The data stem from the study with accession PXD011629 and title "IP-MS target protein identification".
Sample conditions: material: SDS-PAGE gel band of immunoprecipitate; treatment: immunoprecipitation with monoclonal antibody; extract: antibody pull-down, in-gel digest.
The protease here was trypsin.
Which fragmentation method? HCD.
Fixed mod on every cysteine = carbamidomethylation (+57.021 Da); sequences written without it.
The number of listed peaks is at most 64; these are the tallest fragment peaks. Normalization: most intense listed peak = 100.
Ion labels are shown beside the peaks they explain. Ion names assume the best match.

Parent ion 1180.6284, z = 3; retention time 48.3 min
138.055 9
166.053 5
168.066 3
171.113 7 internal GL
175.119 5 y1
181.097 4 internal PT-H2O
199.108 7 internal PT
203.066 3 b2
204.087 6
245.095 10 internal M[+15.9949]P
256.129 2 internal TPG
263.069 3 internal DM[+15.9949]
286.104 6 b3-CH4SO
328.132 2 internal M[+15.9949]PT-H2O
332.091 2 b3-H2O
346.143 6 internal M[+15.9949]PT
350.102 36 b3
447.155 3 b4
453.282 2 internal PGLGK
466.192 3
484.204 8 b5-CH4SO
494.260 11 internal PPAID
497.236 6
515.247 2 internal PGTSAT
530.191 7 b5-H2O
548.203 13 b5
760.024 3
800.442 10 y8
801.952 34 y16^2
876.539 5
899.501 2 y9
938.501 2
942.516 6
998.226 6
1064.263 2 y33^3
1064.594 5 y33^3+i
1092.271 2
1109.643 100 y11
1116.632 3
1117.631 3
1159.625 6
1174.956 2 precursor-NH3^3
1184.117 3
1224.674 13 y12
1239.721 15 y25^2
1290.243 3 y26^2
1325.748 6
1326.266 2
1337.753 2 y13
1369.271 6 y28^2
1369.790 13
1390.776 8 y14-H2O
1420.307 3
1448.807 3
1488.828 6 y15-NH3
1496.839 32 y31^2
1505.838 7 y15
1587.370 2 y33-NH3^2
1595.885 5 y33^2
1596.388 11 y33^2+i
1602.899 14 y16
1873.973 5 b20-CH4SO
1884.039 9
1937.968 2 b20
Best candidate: SDM[+15.9949]PTPGTSATPGLRPGLGKPPAIDPLVNQAAAGLR
Conf.: probable, 90%
Next best: none in contention
Mods: oxidation on M3
Molecular formula: C153H255N45O49S
Calculated monoisotopic mass: 3538.8566 Da
Precursor error: +1.9 ppm
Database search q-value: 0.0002
Species: Homo sapiens
Residues the ladder does not order: S1-D2, P6-T8, S9-A10, P12-K20, P22-A23, P26-L27, N29-L35